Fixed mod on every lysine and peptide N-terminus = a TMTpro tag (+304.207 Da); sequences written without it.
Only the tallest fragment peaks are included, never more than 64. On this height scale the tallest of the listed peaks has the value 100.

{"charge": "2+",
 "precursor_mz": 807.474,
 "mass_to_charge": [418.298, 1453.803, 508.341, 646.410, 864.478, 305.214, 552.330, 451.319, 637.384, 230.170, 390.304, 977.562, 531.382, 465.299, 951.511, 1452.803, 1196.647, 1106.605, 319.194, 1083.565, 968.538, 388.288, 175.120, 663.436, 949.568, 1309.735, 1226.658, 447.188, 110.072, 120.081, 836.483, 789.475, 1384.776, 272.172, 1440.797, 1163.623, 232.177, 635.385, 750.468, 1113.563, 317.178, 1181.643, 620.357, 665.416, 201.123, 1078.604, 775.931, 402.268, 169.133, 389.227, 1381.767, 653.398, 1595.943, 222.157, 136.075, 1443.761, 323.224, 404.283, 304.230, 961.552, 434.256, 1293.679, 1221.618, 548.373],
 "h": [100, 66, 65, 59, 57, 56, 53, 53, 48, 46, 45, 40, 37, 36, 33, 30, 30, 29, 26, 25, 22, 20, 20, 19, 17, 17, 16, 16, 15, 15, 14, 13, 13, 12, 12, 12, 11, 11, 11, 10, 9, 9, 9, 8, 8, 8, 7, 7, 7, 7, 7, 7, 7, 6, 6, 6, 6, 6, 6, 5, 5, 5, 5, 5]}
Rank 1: LLDW[+31.9898]IEGK
ID confidence: 90%
Modified residues: dioxidation on W4 | Molecular formula: C62[13C]14H122N12[15N]4O21 | Calculated mass: 1612.9322 Da | Bond coverage: 7 of 7 | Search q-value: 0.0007 | Organism: Mus musculus | Precursor neutral mass: 1612.933 Da | Order not shown by the fragments: none
Peak annotations: 418.298: b1; 508.341: y2; 646.410: b3; 864.478: b4; 305.214: cleaved tag; 451.319: y1; 637.384: y3; 390.304: a1; 977.562: b5; 531.382: b2; 951.511: y5-NH3; 1196.647: y7; 1106.605: b6; 1083.565: y6; 968.538: y5; 949.568: a5; 447.188: internal LDW[+31.9898]; 836.483: a4; 1163.623: b7; 750.468: y4; 620.357: y3-NH3; 1078.604: a6

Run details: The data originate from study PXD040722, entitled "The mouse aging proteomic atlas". The material is from Mus musculus. Conditions of this sample: strain: C57BL/6J; genotype: wild type; mixed in run: ages 6, 15, 24 and 30 months. The protein sample was treated with trypsin for digestion. The data come from Orbitrap Fusion Lumos.